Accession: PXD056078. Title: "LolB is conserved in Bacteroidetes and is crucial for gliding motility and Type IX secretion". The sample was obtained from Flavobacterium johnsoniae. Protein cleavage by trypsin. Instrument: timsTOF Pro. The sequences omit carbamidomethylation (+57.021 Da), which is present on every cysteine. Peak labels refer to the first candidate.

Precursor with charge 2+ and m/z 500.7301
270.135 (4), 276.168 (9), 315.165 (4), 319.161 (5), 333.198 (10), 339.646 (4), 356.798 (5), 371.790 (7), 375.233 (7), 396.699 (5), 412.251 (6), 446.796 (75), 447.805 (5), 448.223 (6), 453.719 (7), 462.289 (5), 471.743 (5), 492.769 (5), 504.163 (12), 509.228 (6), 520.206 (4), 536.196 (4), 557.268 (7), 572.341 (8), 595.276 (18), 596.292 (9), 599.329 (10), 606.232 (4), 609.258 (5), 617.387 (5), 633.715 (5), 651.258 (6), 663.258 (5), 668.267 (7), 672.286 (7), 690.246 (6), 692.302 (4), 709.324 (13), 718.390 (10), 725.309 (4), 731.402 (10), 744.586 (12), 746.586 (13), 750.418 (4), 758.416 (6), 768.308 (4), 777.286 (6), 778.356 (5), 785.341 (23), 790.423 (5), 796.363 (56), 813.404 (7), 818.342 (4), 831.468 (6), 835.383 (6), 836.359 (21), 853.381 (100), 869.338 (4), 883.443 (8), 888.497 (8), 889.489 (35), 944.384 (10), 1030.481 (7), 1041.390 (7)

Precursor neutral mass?
Result 999.446 Da; calc: (m/z − 1.00728) × 2.

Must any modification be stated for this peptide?
No.

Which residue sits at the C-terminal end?
Lysine, K.

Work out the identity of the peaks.
853.381 y7; 796.363 y6; 836.359 y7-NH3; 595.276 y4; 709.324 y5; 333.198 y2; 668.267 b6; 835.383 y7-H2O; 448.223 y3; 778.356 y6-H2O; 692.302 y5-NH3

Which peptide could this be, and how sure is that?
{"FGSNFDWK": 0.99}
Likely also present: LGIQAFQPK/2 at m/z 501.29, with 718.390 y6; 758.416 b7; 831.468 y7; 888.497 y8